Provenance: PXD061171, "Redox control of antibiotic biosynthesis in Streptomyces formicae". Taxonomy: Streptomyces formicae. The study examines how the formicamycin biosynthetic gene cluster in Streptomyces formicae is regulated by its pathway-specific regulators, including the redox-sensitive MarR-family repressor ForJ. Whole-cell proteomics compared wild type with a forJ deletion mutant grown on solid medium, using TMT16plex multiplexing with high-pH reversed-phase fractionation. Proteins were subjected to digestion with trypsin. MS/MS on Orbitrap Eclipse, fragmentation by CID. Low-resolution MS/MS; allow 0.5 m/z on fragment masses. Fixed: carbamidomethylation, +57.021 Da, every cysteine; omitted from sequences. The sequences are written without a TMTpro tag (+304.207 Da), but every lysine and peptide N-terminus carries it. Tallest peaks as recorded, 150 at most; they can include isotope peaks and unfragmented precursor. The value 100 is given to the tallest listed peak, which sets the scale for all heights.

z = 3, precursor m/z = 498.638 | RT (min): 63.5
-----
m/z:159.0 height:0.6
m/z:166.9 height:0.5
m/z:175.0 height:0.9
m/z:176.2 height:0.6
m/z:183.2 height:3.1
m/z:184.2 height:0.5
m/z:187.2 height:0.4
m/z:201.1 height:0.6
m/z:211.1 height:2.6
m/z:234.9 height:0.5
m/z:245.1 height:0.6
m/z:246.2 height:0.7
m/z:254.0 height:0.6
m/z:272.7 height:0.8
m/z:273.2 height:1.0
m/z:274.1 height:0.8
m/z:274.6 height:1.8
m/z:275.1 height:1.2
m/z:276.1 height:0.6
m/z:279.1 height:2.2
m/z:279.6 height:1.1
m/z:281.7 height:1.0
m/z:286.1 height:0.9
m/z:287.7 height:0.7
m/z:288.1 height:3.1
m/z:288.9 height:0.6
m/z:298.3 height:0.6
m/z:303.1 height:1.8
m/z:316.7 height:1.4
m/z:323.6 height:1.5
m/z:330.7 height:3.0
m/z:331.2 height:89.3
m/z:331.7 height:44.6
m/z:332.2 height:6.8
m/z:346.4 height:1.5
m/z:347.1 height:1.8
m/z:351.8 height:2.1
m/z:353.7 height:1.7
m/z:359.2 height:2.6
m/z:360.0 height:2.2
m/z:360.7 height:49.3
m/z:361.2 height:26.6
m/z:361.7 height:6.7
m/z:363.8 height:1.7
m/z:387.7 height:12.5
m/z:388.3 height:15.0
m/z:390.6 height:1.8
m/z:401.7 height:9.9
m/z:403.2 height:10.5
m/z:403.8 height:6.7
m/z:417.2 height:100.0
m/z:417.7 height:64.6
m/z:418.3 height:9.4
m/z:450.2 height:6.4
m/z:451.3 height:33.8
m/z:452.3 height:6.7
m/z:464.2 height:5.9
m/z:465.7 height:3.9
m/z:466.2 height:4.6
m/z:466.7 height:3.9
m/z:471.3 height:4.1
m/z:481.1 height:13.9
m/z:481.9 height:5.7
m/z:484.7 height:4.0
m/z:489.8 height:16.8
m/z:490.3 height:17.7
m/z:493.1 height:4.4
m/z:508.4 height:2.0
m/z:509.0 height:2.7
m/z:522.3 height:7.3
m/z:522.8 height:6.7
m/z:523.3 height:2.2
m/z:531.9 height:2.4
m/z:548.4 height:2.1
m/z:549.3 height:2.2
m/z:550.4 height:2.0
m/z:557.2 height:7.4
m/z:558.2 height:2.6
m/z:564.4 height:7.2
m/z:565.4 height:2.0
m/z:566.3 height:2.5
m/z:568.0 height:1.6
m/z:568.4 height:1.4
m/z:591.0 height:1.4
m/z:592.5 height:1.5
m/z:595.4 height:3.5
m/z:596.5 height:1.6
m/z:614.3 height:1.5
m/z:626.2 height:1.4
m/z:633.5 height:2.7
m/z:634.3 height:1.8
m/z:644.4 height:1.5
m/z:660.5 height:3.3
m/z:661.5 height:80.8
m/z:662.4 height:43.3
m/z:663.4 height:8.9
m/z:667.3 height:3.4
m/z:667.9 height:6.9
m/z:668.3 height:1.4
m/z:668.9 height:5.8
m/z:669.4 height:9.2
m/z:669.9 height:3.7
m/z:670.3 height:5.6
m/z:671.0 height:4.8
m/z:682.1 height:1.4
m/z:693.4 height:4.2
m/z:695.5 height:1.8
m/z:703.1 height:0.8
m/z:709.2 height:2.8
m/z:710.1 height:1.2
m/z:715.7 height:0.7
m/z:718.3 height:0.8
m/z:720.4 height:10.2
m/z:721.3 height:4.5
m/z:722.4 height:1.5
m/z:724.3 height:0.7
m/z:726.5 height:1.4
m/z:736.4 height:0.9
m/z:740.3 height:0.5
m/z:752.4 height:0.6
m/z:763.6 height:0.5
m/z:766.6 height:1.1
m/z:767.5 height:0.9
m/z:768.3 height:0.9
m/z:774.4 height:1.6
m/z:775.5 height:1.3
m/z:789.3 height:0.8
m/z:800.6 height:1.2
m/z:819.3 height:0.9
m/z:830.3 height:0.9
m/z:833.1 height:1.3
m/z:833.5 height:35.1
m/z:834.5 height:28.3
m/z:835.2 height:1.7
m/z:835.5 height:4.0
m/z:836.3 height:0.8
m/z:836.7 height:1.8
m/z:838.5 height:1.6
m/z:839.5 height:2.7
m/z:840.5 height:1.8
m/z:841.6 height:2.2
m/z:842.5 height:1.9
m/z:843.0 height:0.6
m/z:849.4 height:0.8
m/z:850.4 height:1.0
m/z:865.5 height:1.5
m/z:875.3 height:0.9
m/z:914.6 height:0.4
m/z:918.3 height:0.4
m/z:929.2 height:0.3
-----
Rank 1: DHYLPLK (0.99)
Chemical formula: C58[13C]14H114N12[15N]4O17
Backbone bonds with an ion: 5 of 6
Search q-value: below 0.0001
Stretches of unproven order: D1-H2
Fragment annotation: 331.2 [y3^2], 360.7 [b3^2], 387.7 [y4^2], 417.2 [b4^2], 451.3 [y1], 452.3 [y1 iso1], 465.7 [b5^2], 522.3 [b6^2], 557.2 [b2], 558.2 [b2 iso1], 564.4 [y2], 565.4 [y2 iso1], 661.5 [y3], 662.4 [y3 iso1], 720.4 [b3], 721.3 [b3 iso1], 833.5 [b4]